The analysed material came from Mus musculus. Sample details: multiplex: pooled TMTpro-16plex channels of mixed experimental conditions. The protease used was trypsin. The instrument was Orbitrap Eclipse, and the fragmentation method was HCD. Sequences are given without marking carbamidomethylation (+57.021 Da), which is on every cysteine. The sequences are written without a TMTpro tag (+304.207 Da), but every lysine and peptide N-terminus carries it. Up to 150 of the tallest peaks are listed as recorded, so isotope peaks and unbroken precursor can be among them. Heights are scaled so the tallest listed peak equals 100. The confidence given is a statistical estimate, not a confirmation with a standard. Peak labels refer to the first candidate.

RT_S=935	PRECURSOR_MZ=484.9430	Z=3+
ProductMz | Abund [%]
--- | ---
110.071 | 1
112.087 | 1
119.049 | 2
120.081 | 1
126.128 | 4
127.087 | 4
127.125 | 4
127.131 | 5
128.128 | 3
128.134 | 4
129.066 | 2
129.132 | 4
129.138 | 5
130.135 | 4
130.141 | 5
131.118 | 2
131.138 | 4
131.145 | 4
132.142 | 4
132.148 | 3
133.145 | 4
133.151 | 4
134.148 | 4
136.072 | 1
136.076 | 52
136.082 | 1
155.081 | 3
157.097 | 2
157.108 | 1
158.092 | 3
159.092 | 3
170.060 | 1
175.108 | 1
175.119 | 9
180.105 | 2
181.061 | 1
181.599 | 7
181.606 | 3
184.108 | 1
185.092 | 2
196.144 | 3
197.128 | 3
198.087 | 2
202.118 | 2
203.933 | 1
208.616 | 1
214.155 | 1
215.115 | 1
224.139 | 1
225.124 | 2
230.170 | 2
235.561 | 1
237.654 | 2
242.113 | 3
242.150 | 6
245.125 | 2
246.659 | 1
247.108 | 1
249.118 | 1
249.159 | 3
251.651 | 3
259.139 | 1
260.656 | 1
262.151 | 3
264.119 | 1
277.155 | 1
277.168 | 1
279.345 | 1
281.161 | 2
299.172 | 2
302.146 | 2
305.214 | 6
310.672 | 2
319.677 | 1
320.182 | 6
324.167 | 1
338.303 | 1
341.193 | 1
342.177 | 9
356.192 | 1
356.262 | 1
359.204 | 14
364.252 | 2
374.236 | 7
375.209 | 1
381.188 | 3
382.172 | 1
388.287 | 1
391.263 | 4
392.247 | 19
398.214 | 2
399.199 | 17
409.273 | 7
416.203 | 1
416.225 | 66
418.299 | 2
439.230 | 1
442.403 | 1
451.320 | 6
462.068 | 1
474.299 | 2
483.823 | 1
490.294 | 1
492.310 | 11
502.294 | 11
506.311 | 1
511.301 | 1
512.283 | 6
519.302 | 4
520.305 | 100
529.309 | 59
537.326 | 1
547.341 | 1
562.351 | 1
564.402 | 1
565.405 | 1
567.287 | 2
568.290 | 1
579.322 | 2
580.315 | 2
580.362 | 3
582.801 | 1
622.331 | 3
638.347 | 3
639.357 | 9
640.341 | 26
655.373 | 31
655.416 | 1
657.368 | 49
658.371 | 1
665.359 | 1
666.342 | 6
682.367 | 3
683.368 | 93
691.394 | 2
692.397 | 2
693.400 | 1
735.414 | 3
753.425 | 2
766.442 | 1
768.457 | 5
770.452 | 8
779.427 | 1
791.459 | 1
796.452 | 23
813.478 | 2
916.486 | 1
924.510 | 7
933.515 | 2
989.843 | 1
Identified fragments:
  175.119 y1 +R
  262.151 y2 +S
  359.204 y3 +P
  180.105 y3²⁺
  416.225 y4 +G
  208.616 y4²⁺
  529.309 y5 +L
  657.368 y6 +Q
  770.452 y7 +L
  933.515 y8 +Y
  392.247 b1 +S
  520.305 b2 +Q
  683.368 b3 +Y
  796.452 b4 +L
  924.510 b5 +Q
  157.108 y1-H2O
  158.092 y1-NH3
  245.125 y2-NH3
  341.193 y3-H2O
  342.177 y3-NH3
  398.214 y4-H2O
  399.199 y4-NH3
  511.301 y5-H2O
  512.283 y5-NH3
  639.357 y6-H2O
  640.341 y6-NH3
  320.182 y6-H2O²⁺
  753.425 y7-NH3
  916.486 y8-NH3
  502.294 b2-H2O
  665.359 b3-H2O
  666.342 b3-NH3
  779.427 b4-NH3
  364.252 a1
  492.310 a2
  655.373 a3
  768.457 a4
  127.087 GP-CO internal
  155.081 GP internal
  157.097 PS-CO internal
  185.092 PS internal
  214.155 LQ-CO internal
  242.113 GPS internal
  242.150 LQ internal
  249.159 YL-CO internal
  277.155 YL internal
  299.172 QLG internal
  112.087 Imm-R-NH3
  136.076 Imm-Y
  305.214 tag ion
  126.128 reporter ion
  127.125 reporter ion
  127.131 reporter ion
  128.128 reporter ion
  128.134 reporter ion
  129.132 reporter ion
  129.138 reporter ion
  130.135 reporter ion
  130.141 reporter ion
  131.138 reporter ion
  131.145 reporter ion
  132.142 reporter ion
  132.148 reporter ion
  133.145 reporter ion
  133.151 reporter ion
  134.148 reporter ion
  658.371 y6 13C
Peptide matches:
* SQYLQLGPSR	secure
PTMs: only the fixed ones
Molecular formula: C58[13C]7H106N16[15N]2O19
Calculated mass: 1451.8057 Da
Precursor error: +1.0 ppm
Matched intensity: 83%
Cleavages seen: 9 of 9
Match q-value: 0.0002
Protein: CREB-regulated transcription coactivator 1 (Crtc1, Q68ED7)
Location: 48-57
Protein's organism: Mus musculus
Precursor neutral mass: 1451.807 Da